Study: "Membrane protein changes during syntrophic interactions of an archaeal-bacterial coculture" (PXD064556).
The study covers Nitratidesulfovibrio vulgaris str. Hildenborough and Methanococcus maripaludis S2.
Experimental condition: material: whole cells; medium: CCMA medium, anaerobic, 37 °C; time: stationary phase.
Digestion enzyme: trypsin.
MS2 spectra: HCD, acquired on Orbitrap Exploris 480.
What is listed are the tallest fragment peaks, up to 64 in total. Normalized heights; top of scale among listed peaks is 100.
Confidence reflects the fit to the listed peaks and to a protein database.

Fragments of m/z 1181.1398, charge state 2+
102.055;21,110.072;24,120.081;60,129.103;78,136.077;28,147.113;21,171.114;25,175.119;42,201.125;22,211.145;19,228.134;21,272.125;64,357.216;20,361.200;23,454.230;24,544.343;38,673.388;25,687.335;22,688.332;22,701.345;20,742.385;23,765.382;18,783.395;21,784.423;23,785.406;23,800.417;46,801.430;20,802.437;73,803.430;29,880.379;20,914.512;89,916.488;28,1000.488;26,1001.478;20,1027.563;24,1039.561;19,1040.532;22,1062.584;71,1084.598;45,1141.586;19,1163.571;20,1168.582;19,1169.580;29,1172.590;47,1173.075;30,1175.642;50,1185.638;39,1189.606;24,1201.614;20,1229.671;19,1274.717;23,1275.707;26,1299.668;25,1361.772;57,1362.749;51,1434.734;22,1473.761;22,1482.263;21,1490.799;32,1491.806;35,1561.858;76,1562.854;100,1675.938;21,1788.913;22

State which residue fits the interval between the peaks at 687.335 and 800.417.
The interval measures 113.082 and matches leucine or isoleucine (L/I), residue mass 113.084.

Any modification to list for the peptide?
No, nothing to report.

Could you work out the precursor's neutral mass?
2360.265 Da, the result of (m/z minus 1.00728) times 2.

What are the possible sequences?
VGDLSTNIAESVIFIEEGLNIK 99%

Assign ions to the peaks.
mz,ion
102.06,imm E
120.08,imm F
129.10,a2+
147.11,y1+
171.11,int. GL
201.13,int. LS
228.13,int. NI
272.13,b3+
357.22,y3-NH3+
454.23,b5-H2O+
544.34,y5+
673.39,y6+
687.34,b7+
783.40,b8-NH3+
784.42,y7-H2O+
785.41,y7-NH3+
800.42,b8+
802.44,y7+
1000.49,b10+
1062.58,y9+
1168.58,b12-H2O+
1169.58,b12-NH3+
1274.72,y11+
1299.67,b13+
1361.77,y12+
1473.76,y13-NH3+
1490.80,y13+
1491.81,y13+ iso1
1561.86,y14+
1562.85,y14+ iso1

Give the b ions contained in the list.
b3, b7, b8, b10 and b13.

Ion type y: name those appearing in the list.
y1, y5, y6, y7, y9, y11, y12, y13 and y14.